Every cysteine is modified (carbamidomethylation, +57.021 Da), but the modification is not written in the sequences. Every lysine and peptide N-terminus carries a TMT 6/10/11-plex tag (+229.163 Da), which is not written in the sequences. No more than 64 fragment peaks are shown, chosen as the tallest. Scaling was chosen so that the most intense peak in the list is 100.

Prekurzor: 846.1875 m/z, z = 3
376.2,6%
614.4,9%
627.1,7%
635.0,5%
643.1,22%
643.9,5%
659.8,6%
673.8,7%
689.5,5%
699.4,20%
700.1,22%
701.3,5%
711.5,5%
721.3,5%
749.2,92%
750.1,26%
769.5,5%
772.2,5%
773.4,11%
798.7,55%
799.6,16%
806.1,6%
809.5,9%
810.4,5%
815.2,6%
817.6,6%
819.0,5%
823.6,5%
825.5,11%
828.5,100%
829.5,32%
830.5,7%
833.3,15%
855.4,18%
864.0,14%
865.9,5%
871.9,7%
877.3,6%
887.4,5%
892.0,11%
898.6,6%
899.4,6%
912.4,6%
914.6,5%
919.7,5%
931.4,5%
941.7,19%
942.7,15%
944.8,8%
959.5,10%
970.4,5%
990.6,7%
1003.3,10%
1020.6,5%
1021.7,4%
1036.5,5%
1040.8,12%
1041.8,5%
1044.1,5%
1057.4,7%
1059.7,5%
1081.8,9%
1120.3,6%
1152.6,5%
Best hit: QALNLPDVFGLVVLPLELK
Confidence: 90%
Alternatives: none close
Modified residues: only the fixed ones
Matched intensity: 51%
Protein's organism: Homo sapiens
Measured neutral mass: 2535.541 Da
Order not fixed by the main ion series: Q1-L5, P6-F9, P15-L18
Labelled peaks:
376.2,6% "y_1"
614.4,9% "b_9++"
627.1,7% "y_9++"
635.0,5% "?"
643.1,22% "b_10++"
643.9,5% "?"
659.8,6% "?"
673.8,7% "?"
689.5,5% "?"
699.4,20% "b_11++"
700.1,22% "?"
701.3,5% "?"
711.5,5% "?"
721.3,5% "?"
749.2,92% "b_12++"
750.1,26% "?"
769.5,5% "b_5"
772.2,5% "?"
773.4,11% "?"
798.7,55% "b_13++"
799.6,16% "?"
806.1,6% "?"
809.5,9% "?"
810.4,5% "?"
815.2,6% "?"
817.6,6% "?"
819.0,5% "?"
823.6,5% "?"
825.5,11% "?"
828.5,100% "y_5"
829.5,32% "y_5 iso1"
830.5,7% "?"
833.3,15% "?"
855.4,18% "b_14++"
864.0,14% "?"
865.9,5% "?"
871.9,7% "?"
877.3,6% "?"
887.4,5% "?"
892.0,11% "?"
898.6,6% "?"
899.4,6% "?"
912.4,6% "?"
914.6,5% "?"
919.7,5% "?"
931.4,5% "?"
941.7,19% "y_6"
942.7,15% "?"
944.8,8% "?"
959.5,10% "?"
970.4,5% "?"
990.6,7% "?"
1003.3,10% "?"
1020.6,5% "?"
1021.7,4% "?"
1036.5,5% "?"
1040.8,12% "y_7"
1041.8,5% "y_7 iso1"
1044.1,5% "?"
1057.4,7% "?"
1059.7,5% "?"
1081.8,9% "?"
1120.3,6% "?"
1152.6,5% "?"

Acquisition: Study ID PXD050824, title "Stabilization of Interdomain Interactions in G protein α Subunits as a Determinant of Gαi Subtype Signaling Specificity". Species sampled: Homo sapiens. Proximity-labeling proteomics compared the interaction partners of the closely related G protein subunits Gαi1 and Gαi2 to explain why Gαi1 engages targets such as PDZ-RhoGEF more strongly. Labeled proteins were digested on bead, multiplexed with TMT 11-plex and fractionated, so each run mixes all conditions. The enzyme used for digestion was trypsin. Instrument and fragmentation method: Orbitrap Fusion, CID. The fragment scans are low resolution (about ±0.5 m/z).